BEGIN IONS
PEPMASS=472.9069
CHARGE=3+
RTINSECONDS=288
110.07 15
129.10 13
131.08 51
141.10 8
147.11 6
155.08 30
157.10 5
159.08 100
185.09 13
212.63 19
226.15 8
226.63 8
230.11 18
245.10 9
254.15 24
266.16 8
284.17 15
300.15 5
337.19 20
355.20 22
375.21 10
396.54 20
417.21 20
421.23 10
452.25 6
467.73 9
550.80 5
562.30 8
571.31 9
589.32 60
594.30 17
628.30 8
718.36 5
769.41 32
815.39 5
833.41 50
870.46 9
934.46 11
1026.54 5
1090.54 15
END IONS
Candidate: SAAPGVTPM[Oxidation]PAHHK (0.95)
Modifications: oxidation on M9 | Precursor mass error: +0.6 ppm | Explained intensity: 83% | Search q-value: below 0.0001 | From protein: 2-methylcitrate dehydratase (SMACR_01359, A0A8S8ZW27) | Taxon: Sordaria macrospora | Measured neutral mass: 1415.699 Da | Peptide ends: one end was not made by the enzyme | Residues whose order the peaks leave open: S1-A2, G5-V6, P8-M9, P10-A11
Fragment assignments:
- 110.07: imm. H
- 129.10: y1-H2O
- 131.08: a2
- 147.11: y1
- 155.08: internal PG
- 157.10: internal GV
- 159.08: b2
- 230.11: b3
- 245.10: internal PM[Oxidation]
- 254.15: internal PGV
- 266.16: y2-H2O
- 284.17: y2
- 355.20: internal PGVT
- 396.54: y11³⁺
- 417.21: y7²⁺
- 421.23: y3
- 452.25: internal PGVTP
- 467.73: y8²⁺
- 562.30: y11-CH4SO²⁺
- 589.32: y5
- 594.30: y11²⁺
- 769.41: y7-CH4SO
- 833.41: y7
- 870.46: y8-CH4SO
- 934.46: y8
- 1026.54: y10-CH4SO
- 1090.54: y10

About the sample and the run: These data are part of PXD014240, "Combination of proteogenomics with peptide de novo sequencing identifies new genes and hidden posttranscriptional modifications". The sample analysed here came from Sordaria macrospora. Recorded for this sample: strain: R19027 (wild type); genotype: wild type; genome: PRJNA391581; material: mycelium; time: 7 days; medium: BMM liquid medium; method: trypsin digestion, pH 8. Digestion was done with trypsin.